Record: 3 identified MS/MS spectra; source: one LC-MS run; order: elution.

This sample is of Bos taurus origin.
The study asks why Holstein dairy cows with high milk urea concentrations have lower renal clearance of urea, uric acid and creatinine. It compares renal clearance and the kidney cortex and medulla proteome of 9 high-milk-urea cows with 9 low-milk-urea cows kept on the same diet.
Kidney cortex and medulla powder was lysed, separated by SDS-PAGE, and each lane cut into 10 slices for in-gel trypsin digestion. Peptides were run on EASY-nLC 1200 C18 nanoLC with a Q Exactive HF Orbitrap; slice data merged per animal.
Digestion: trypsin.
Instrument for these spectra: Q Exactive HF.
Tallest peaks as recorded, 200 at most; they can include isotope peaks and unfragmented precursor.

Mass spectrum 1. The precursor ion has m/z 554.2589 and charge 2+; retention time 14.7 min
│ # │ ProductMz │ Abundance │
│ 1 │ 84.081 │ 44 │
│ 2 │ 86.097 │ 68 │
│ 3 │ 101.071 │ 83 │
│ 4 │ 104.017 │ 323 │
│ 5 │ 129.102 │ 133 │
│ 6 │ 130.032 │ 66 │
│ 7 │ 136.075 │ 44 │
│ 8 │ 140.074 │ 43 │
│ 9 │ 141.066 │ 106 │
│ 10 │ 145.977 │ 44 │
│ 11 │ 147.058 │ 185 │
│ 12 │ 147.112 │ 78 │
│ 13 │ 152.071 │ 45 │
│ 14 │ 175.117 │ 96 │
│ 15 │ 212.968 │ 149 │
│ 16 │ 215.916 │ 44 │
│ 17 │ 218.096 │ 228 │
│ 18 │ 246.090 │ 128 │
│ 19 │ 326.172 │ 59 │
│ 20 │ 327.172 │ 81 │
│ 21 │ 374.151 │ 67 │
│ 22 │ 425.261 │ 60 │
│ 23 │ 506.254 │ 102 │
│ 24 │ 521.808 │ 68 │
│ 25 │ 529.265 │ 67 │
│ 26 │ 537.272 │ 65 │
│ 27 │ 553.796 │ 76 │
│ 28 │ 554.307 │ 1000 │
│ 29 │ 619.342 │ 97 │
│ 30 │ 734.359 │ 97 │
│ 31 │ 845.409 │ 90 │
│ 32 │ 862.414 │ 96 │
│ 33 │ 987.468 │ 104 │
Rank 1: C[Propionamide]AQDLGNSTK (99%)
Fragment annotation:
147.112 → y1+
506.254 → y5+
619.342 → y6+
734.359 → y7+
862.414 → y8+
246.090 → b2+
374.151 → b3+
129.102 → y1-H2O+
845.409 → y8-NH3+
147.058 → a1+
218.096 → a2+
84.081 → imm(K-NH3)
86.097 → imm(L/I)
101.071 → imm(Q)

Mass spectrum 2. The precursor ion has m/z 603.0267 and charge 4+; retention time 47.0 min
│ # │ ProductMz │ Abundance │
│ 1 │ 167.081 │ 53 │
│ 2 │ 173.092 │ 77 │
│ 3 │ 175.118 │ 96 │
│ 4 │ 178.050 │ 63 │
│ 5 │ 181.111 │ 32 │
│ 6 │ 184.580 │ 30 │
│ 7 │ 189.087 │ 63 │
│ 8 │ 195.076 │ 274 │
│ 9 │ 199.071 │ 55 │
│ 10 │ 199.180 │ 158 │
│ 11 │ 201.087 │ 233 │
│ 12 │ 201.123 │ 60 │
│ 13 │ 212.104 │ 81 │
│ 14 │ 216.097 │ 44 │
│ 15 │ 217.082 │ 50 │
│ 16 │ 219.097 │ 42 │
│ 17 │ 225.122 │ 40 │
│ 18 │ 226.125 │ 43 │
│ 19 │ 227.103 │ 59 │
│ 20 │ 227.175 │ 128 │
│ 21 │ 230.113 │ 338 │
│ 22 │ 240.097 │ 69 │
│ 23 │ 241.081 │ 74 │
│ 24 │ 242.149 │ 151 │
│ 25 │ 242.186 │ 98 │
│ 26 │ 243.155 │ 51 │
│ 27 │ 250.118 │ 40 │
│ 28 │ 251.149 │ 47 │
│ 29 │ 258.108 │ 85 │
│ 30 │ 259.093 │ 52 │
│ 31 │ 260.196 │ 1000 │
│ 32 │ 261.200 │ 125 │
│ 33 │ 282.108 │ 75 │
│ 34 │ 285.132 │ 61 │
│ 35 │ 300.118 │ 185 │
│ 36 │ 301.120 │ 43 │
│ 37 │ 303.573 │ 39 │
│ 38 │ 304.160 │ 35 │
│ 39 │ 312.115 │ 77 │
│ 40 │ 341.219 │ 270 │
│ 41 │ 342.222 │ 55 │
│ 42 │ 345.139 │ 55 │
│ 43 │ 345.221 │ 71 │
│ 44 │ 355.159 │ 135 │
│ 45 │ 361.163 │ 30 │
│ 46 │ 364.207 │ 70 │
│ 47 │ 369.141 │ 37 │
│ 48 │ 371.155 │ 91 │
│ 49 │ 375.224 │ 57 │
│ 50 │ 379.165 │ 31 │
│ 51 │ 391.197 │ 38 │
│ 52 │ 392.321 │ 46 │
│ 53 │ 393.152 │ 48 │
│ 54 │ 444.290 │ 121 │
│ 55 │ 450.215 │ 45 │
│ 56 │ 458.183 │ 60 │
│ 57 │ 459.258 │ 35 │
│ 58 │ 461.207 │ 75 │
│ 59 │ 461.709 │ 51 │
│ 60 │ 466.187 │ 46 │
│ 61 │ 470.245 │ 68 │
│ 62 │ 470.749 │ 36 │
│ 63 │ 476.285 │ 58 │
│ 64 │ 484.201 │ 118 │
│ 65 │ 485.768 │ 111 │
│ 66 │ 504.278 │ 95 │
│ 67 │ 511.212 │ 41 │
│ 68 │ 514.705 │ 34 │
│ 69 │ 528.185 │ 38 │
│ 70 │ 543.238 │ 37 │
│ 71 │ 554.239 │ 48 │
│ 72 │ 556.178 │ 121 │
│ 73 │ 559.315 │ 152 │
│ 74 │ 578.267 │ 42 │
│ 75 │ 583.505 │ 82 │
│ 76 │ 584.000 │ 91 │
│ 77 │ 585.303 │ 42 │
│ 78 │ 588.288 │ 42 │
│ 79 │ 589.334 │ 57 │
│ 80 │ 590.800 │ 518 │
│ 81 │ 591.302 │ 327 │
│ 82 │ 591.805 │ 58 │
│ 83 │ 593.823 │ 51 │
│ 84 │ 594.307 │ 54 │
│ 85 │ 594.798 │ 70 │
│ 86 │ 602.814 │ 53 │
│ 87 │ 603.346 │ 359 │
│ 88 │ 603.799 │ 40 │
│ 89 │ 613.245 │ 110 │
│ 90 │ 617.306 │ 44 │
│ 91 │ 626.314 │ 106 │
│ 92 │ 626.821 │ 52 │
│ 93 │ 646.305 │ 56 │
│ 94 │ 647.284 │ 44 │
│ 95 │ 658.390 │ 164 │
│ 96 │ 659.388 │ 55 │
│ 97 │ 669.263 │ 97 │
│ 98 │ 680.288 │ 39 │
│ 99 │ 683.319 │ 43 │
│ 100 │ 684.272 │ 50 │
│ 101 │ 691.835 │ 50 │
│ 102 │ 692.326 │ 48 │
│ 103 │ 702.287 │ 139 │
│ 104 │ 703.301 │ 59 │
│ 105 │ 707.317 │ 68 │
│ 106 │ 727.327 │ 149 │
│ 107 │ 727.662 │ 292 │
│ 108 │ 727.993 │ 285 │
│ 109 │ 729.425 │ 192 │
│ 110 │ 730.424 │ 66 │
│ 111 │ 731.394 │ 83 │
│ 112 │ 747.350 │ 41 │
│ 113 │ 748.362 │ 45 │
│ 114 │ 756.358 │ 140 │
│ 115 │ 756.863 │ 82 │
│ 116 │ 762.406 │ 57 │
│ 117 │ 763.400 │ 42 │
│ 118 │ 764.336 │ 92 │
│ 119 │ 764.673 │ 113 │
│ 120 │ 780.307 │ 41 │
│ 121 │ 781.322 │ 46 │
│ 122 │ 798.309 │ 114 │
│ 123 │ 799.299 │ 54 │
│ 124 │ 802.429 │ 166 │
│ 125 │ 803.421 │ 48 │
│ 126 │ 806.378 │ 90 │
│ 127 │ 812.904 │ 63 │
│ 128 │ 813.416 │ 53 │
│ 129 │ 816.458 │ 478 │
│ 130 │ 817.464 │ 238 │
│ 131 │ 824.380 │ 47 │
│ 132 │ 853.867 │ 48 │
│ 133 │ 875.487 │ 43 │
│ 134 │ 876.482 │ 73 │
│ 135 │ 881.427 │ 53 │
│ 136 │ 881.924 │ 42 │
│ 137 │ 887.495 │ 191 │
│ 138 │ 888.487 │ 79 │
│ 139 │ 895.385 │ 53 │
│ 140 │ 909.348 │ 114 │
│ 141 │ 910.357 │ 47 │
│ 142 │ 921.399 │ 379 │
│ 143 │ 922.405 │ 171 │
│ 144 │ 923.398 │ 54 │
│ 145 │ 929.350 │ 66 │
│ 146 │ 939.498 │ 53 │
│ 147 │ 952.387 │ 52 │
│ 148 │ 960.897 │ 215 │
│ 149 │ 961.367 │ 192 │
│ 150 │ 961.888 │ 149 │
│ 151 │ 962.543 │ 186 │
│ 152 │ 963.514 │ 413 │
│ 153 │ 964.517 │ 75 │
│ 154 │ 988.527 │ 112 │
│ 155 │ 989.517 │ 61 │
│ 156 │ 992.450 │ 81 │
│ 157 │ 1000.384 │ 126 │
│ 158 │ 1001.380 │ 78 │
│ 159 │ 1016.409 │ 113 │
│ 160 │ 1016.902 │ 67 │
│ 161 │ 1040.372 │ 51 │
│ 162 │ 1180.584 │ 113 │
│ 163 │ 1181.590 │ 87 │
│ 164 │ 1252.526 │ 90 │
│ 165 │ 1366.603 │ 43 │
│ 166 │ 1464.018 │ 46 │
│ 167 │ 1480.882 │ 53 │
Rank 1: TQDEC[Propionamide]HIEMAPGSHAQEVDIK (99%)
Fragment annotation:
260.196 → y2+
375.224 → y3+
731.394 → y6+
802.429 → y7+
939.498 → y8+
470.245 → y8++
1180.584 → y11+
590.800 → y11++
626.314 → y12++
691.835 → y13++
756.358 → y14++
812.904 → y15++
881.427 → y16++
727.327 → y19+++
230.113 → b2+
345.139 → b3+
393.152 → b6++
242.186 → y2-H2O+
617.306 → y12-H2O++
683.319 → y13-NH3++
747.350 → y14-H2O++
212.104 → b2-H2O+
554.239 → int EC[Propionamide]HI
556.178 → int DEC[Propionamide]H
578.267 → int PGSHAQ
261.200 → y2+ iso1
470.749 → y8++ iso1
591.302 → y11++ iso1
591.805 → y11++ iso2
626.821 → y12++ iso1
727.662 → y19+++ iso1
727.993 → y19+++ iso2
756.863 → y14++ iso1
881.924 → y16++ iso1
1181.590 → y11+ iso1
Probable second peptide in the scan: DTTASAVDVGLR, charge 2, m/z 602.81; its peaks: y1+ 175.118, b2+ 217.082, y3+ 345.221, y4+ 444.290, y5+ 559.315, b7+ 646.305, y6+ 658.390, y7+ 729.425, y8+ 816.458, y9+ 887.495

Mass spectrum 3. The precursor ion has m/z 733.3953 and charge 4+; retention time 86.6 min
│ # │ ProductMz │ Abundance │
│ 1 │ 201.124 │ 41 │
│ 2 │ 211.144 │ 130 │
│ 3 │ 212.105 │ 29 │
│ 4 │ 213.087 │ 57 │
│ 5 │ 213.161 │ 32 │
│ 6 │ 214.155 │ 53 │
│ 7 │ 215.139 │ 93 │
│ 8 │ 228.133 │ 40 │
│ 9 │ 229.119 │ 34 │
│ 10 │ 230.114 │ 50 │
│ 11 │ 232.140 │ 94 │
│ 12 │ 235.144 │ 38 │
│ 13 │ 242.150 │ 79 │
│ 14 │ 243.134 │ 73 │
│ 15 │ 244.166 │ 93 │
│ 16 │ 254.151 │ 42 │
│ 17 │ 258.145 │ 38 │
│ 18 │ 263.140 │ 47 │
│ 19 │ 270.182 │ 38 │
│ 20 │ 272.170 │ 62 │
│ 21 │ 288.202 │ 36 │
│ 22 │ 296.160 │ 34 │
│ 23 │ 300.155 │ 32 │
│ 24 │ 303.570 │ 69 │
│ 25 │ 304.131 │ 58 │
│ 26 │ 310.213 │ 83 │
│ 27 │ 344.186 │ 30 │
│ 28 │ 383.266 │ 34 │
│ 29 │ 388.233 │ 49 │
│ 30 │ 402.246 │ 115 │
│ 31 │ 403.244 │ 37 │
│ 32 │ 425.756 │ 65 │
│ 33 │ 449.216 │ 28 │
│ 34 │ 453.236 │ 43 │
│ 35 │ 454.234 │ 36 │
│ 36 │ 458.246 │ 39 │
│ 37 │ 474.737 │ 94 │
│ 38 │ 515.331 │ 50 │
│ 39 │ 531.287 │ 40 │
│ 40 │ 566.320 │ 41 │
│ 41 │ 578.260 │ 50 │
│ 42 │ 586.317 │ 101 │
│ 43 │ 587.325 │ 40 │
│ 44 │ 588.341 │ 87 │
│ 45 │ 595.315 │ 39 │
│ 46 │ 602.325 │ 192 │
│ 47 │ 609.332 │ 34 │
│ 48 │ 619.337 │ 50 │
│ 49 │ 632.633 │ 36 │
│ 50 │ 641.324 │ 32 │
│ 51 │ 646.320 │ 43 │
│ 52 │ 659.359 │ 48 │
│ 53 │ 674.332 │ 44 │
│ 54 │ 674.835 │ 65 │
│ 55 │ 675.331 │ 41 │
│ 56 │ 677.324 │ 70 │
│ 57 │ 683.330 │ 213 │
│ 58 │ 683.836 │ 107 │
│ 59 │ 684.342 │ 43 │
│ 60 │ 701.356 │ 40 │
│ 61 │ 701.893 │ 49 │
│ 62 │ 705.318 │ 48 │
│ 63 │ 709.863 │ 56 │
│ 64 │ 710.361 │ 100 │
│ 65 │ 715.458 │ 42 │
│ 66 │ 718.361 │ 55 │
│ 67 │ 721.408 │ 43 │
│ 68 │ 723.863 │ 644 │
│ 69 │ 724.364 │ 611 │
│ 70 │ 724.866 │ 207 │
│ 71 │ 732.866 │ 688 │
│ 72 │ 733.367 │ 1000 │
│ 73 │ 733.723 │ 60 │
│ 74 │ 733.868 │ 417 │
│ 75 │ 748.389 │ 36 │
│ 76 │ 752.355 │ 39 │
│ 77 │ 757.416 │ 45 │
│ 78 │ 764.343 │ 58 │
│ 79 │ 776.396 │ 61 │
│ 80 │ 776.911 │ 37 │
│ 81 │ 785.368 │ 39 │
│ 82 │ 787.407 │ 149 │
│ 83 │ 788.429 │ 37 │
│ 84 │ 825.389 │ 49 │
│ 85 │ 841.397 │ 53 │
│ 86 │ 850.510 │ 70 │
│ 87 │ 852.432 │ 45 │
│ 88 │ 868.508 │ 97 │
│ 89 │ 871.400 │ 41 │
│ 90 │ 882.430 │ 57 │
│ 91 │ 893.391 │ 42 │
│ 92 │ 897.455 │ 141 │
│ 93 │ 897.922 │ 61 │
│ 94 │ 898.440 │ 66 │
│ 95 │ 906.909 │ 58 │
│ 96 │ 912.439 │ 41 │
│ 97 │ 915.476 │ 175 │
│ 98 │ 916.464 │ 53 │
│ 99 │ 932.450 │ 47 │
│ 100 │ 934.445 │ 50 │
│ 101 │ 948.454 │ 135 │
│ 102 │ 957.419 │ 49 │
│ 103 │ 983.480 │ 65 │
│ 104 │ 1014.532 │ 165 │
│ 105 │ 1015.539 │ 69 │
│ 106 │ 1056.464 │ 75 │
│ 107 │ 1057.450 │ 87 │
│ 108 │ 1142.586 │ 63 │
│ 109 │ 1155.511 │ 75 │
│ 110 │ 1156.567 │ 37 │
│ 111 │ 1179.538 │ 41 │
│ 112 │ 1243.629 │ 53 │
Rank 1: QIVEILTAYASAVGIGTTQVQQQEGLGR (90%)
Fragment annotation:
232.140 → y2+
402.246 → y4+
531.287 → y5+
787.407 → y7+
915.476 → y8+
1014.532 → y9+
1142.586 → y10+
1243.629 → y11+
701.356 → y13++
242.150 → b2+
868.508 → b8+
641.324 → y6-H2O+
897.455 → y8-H2O+
898.440 → y8-NH3+
453.236 → b4-NH3+
566.320 → b5-NH3+
850.510 → b8-H2O+
214.155 → a2+
228.133 → int AVG
230.114 → int ASA
258.145 → int SAV
270.182 → int VGI
300.155 → int EGL
1015.539 → y9+ iso1